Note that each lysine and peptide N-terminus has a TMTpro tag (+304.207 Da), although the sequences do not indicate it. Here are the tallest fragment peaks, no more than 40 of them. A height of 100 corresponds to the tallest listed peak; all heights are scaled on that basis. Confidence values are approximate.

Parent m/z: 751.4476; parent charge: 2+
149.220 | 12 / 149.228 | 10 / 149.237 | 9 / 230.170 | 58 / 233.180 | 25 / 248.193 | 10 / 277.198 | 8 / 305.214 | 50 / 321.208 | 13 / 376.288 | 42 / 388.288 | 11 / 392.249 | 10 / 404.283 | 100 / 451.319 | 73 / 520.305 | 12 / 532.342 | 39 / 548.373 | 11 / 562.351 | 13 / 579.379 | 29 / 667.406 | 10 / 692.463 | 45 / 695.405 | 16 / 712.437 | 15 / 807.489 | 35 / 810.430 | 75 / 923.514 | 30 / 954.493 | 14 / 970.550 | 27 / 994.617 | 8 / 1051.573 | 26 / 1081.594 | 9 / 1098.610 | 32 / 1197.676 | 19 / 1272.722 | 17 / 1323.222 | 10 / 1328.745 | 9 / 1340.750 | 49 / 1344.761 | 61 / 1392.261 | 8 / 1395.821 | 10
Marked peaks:
b_1: 404.28
b_4: 810.43
y_1: 451.32
tag ion: 305.21
y_3: 692.46
a_1: 376.29
b_2: 532.34
y_4: 807.49
y_6: 1098.61
b_5: 923.51
y_2: 579.38
y_5: 970.55
b_6: 1051.57
b_3: 695.41
y_2-NH3: 562.35
a_3: 667.41
Ranking:
#1 VQYDLQK (confidence 99%)
PTMs: only the fixed ones; Elemental formula: C56[13C]14H114N12[15N]4O19; Matched intensity: 60%; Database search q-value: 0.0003; Protein: Desmoplakin (Dsp, E9Q557); Position in protein: 1522-1528; Organism: Mus musculus; Order not shown by the fragments: none

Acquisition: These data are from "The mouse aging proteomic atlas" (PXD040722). The sample was sourced from Mus musculus. Recorded for this sample: strain: C57BL/6J; genotype: wild type; mixed in run: ages 6, 15, 24 and 30 months. The proteins were cleaved with trypsin. Analysis was carried out on Orbitrap Fusion Lumos.